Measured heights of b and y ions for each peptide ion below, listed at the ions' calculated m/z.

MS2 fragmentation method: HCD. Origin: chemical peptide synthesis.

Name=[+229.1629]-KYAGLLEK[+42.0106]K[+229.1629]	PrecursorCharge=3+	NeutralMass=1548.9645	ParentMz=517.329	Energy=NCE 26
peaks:
273.6943/0.16 "y2++"
296.6864/0.03 "b3++"
325.1972/0.11 "b4++"
338.2156/0.17 "y3++"
376.2757/0.96 "y1+"
381.7392/0.30 "b5++"
394.7576/0.50 "y4++"
438.2812/0.21 "b6++"
451.2996/0.03 "y5++"
479.8104/0.02 "y6++"
502.8026/0.09 "b7++"
521.3285/0.14 "b2+"
546.3813/0.87 "y2+"
587.8553/0.08 "b8++"
592.3656/0.12 "b3+"
649.3871/0.60 "b4+"
675.4238/1.00 "y3+"
762.4711/0.81 "b5+"
788.5079/0.32 "y4+"
875.5552/0.17 "b6+"
1004.5978/0.07 "b7+"
$$$$

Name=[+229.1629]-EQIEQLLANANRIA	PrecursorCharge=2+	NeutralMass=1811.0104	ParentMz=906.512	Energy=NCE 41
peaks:
359.2128/0.90 "b1+"
365.2037/0.18 "y7++"
473.2831/0.06 "y4+"
487.2714/1.00 "b2+"
542.3160/0.03 "y10++"
544.3202/0.12 "y5+"
600.3555/0.40 "b3+"
658.3631/0.10 "y6+"
729.4002/0.61 "y7+"
842.4843/0.17 "y8+"
857.4566/0.62 "b5+"
955.5684/0.09 "y9+"
970.5406/0.34 "b6+"
1083.6270/0.26 "y10+"
1154.6619/0.03 "b8+"
1212.6696/0.12 "y11+"
1325.7535/0.06 "y12+"
1453.7848/0.03 "b11+"
$$$$

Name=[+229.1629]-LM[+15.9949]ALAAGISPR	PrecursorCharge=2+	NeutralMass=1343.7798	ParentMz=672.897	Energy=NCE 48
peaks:
175.1190/0.66 "y1+"
272.1717/1.00 "y2+"
343.2543/1.00 "b1+"
359.2037/0.27 "y3+"
472.2878/0.07 "y4+"
490.2897/0.12 "b2+"
529.3093/0.16 "y5+"
561.3268/0.18 "b3+"
600.3464/0.16 "y6+"
671.3835/0.18 "y7+"
674.4108/0.11 "b4+"
745.4479/0.09 "b5+"
784.4676/0.14 "y8+"
816.4851/0.02 "b6+"
855.5047/0.27 "y9+"
873.5065/0.05 "b7+"
$$$$

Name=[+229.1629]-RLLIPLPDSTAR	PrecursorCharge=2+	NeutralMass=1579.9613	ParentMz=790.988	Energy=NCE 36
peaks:
175.1190/0.56 "y1+"
246.1561/0.03 "y2+"
347.2037/0.02 "y3+"
386.2713/0.25 "b1+"
434.2358/1.00 "y4+"
468.3338/0.07 "b6++"
499.3554/0.06 "b2+"
574.3737/0.13 "b8++"
612.4395/0.09 "b3+"
617.8896/0.05 "b9++"
646.3155/0.06 "y6+"
668.4135/0.04 "b10++"
703.9321/0.07 "b11++"
725.5235/0.19 "b4+"
759.3995/0.20 "y7+"
856.4523/0.36 "y8+"
935.6603/0.12 "b6+"
969.5364/0.11 "y9+"
1082.6205/0.14 "y10+"
1147.7400/0.60 "b8+"
1195.7045/0.30 "y11+"
1406.8568/0.14 "b11+"
$$$$

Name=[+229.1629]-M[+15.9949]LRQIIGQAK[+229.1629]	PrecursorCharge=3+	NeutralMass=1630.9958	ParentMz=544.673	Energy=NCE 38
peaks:
288.1894/0.02 "y3++"
323.6990/0.09 "b3++"
373.2421/0.02 "y5++"
376.2757/0.63 "y1+"
377.2056/0.05 "b1+"
387.7283/0.06 "b4++"
444.2704/0.05 "b5++"
447.3128/0.50 "y2+"
490.2897/0.04 "b2+"
493.8134/0.02 "y7++"
500.8124/0.04 "b6++"
529.3231/0.05 "b7++"
571.8640/0.19 "y8++"
575.3714/0.20 "y3+"
593.3524/0.03 "b8++"
628.4060/0.27 "y9++"
632.3929/1.00 "y4+"
646.3908/0.05 "b3+"
745.4769/0.27 "y5+"
858.5610/0.09 "y6+"
887.5334/0.03 "b5+"
986.6196/0.06 "y7+"
1256.7346/0.04 "b9+"
$$$$